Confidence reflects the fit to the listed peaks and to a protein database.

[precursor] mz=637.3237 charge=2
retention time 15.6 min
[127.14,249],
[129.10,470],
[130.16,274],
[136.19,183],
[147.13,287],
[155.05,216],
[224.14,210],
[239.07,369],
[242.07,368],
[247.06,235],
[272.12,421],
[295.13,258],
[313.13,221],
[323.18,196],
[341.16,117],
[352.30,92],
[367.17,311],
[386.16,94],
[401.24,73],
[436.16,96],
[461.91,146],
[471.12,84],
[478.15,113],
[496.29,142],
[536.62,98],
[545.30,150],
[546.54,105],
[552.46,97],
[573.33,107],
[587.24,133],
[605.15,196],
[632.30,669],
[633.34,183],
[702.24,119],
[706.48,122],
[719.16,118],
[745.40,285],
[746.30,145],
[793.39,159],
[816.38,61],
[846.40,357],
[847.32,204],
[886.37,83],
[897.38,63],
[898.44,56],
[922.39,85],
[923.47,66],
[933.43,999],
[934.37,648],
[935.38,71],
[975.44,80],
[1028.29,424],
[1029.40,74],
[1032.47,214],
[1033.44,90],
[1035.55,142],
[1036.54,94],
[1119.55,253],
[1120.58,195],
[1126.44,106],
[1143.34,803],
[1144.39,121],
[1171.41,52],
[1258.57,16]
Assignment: GPSVSTISGSEPR
Estimated probability: 0.99
Calculated monoisotopic mass: 1272.6310 Da
Intensity explained: 49%
Bonds covered: 9 of 12
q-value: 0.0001
Order not shown by the fragments: G1-P2, G9-S10, P12-R13
Matched peaks: [(127.14, "a2"), (155.05, "b2"), (224.14, "b3-18"), (242.07, "b3"), (272.12, "y2"), (313.13, "a4"), (323.18, "b4-18"), (341.16, "b4"), (401.24, "y3"), (471.12, "y4-17"), (545.30, "y5"), (632.30, "y6"), (633.34, "y6 13C"), (745.40, "y7"), (746.30, "y7 13C"), (846.40, "y8"), (847.32, "y8 13C"), (933.43, "y9"), (934.37, "y9 13C"), (1032.47, "y10"), (1033.44, "y10 13C"), (1119.55, "y11"), (1120.58, "y11 13C")]

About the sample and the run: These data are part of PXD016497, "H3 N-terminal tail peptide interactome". Taxonomy: Xenopus laevis. Sample conditions: material: egg extract; extract: biotinylated H3.3 N-terminal tail peptide pull-down, streptavidin beads. Proteins were cut into peptides with trypsin. Which instrument and fragmentation? Orbitrap Fusion and HCD. Low-resolution MS/MS; allow 0.5 m/z on fragment masses.